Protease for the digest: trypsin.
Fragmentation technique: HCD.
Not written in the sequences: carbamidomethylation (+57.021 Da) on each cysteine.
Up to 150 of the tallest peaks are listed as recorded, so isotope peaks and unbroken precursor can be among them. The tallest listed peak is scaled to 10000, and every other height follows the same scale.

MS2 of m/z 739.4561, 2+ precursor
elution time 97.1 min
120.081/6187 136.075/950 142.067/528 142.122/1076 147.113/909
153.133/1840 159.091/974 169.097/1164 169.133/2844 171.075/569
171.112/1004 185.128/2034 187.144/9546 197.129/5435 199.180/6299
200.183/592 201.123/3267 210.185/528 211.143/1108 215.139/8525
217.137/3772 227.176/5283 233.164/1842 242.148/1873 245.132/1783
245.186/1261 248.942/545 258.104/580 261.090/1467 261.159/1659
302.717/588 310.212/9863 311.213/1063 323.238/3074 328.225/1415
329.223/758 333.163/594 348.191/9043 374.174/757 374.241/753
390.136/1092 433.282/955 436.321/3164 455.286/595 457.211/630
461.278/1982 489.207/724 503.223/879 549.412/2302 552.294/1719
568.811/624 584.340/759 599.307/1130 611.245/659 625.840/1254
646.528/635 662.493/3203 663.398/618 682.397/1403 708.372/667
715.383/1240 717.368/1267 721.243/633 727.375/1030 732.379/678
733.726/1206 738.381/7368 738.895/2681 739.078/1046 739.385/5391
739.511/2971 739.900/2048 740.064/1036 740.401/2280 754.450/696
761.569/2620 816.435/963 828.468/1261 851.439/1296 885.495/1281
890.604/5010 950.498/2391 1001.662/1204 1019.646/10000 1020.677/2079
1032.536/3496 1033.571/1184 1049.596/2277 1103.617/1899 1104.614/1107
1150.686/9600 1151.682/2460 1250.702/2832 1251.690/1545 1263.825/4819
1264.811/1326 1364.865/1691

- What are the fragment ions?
  153.133 y(1), 171.112 int. LG, 187.144 a(2), 197.129 b(2)-H2O, 199.180 int. LL-CO, 200.183 int. LL-CO M+1, 215.139 b(2), 217.137 int. LM-CO, 227.176 int. LL, 245.132 int. LM, 261.090 int. ME, 310.212 b(3)-H2O, 311.213 b(3)-H2O M+1, 323.238 y(3), 328.225 b(3), 374.174 int. LME, 390.136 int. MEE, 436.321 y(4), 455.286 int. EVLL, 489.207 int. MEEV, 503.223 int. LMEE, 549.412 y(5), 662.493 y(6), 717.368 b(6), 761.569 y(7), 816.435 b(7), 890.604 y(8), 1001.662 y(9)-H2O, 1019.646 y(9), 1150.686 y(10), 1151.682 y(10) M+1

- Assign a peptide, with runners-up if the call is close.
  LTLMEEVLLLGLK(+6.02), confident, 99%

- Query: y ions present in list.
  y1, y3, y4, y5, y6, y7, y8, y9 and y10.